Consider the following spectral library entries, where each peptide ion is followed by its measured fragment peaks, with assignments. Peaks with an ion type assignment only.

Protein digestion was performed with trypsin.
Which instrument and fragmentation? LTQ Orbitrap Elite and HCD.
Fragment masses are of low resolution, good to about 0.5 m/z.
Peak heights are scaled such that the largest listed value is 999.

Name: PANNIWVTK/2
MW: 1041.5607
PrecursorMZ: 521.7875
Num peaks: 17
129.1 438 y_1-H2O
141.1 331 a_2
147.1 296 y_1
151.1 213 b_2-H2O
169.1 379 b_2
248.2 239 y_2
283.1 999 b_3
397.3 113 b_4
510.3 145 b_5
533.3 179 y_4
646.3 106 y_5
760.5 118 y_6
795.4 98 b_7
874.5 431 y_7
875.6 195 y_7 iso1
945.6 410 y_8
946.6 114 y_8 iso1
Match probability: 0.99

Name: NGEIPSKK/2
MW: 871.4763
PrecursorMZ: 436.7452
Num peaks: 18
129.2 628 y_1-H2O
147.1 209 y_1
172.0 254 b_2
230.2 86 y_4++
275.2 105 y_2
284.1 134 b_3-NH3
301.1 493 b_3
362.3 77 y_3
379.8 184 y_7++
441.3 140 y_4-H2O
459.3 999 y_4
460.3 212 y_4 iso1
572.4 327 y_5
573.4 106 y_5 iso1
683.4 98 y_6-H2O
701.4 77 y_6
758.5 268 y_7
759.4 97 y_7 iso1
Match probability: 0.99

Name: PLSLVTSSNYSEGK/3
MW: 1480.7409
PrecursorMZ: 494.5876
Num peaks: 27
129.1 318 y_1-H2O
136.1 470 imm Y
147.1 276 y_1
183.1 444 a_2
204.2 479 y_2
211.2 326 b_2
280.2 267 b_3-H2O
298.2 486 b_3
315.2 231 y_3-H2O
333.2 203 y_3
340.9 181 b_7-H2O++
411.3 999 b_4
412.3 293 b_4 iso1
420.2 842 y_4
421.2 160 y_4 iso1
510.4 692 b_5
583.3 657 y_5
584.3 229 y_5 iso1
611.3 172 b_6
697.3 600 y_6
698.3 249 y_6 iso1
767.4 261 b_8-H2O or y_7-NH3
784.4 539 y_7
854.4 182 y_8-NH3
871.4 454 y_8
872.4 225 y_8 iso1
972.6 156 y_9
Match probability: 0.99

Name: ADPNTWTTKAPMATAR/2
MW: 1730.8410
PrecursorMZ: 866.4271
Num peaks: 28
175.1 27 y_1
471.2 28 a_5
481.2 43 b_5-H2O
499.3 78 b_5
646.4 269 y_6
647.3 46 y_6 iso1
667.3 27 b_6-H2O
668.0 106 y_12++
715.9 25 y_13-H2O++
717.4 183 y_7
718.4 37 y_7 iso1
724.9 23 y_13++
764.6 145 y_14-H2O++
773.7 999 y_14++
786.4 23 b_7
831.1 40 y_15++
845.5 95 y_8
846.5 23 y_8 iso1
857.5 56 prec-H2O++
946.6 128 y_9
947.5 51 y_9 iso1
1047.6 263 y_10
1048.7 68 y_10 iso1
1068.6 21 b_10-H2O
1086.5 22 b_10
1233.7 139 y_11
1234.8 57 y_11 iso1
1334.8 46 y_12
Match probability: 0.99